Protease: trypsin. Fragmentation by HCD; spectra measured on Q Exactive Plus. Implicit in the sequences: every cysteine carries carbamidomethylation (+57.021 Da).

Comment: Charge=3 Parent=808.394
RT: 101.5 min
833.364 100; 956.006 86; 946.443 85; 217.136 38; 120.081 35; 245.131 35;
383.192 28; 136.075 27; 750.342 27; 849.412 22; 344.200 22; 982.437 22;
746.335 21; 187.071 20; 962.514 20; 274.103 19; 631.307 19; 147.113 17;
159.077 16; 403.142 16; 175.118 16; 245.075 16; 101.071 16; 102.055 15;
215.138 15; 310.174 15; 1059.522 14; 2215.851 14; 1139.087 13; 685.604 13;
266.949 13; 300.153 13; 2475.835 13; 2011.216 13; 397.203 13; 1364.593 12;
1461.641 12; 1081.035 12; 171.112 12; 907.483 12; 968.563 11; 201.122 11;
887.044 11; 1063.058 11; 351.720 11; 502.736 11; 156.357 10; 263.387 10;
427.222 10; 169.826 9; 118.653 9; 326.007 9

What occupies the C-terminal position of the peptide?
It is lysine (K).

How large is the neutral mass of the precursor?
2422.160 Da, obtained as 3 × (m/z − 1.00728).

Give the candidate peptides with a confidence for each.
MLVYQDVITGDELLSDSFSYK, 99%

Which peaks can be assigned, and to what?
833.364 -> y7, 946.443 -> y8, 217.136 -> a2, 120.081 -> immonium F, 245.131 -> b2, 136.075 -> immonium Y, 750.342 -> b6, 849.412 -> b7, 344.200 -> b3, 746.335 -> y6, 962.514 -> b8, 274.103 -> internal TGD, 631.307 -> y5, 147.113 -> y1, 159.077 -> internal TG, 403.142 -> internal TGDE, 245.075 -> internal DE, 101.071 -> immonium Q, 102.055 -> immonium E, 215.138 -> internal IT, 310.174 -> y2, 1059.522 -> y9, 397.203 -> y3, 1081.035 -> y19-18^2+, 201.122 -> internal LS

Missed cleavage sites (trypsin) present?
No missed sites.

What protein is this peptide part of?
TCTP domain-containing protein (AXG93_1658s1020, A0A176WN70), residues 1 to 21.

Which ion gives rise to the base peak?
m/z 833.364 represents y7, namely the last 7 residues (SDSFSYK), charge 1+.

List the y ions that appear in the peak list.
y1, y2, y3, y5, y6, y7, y8 and y9.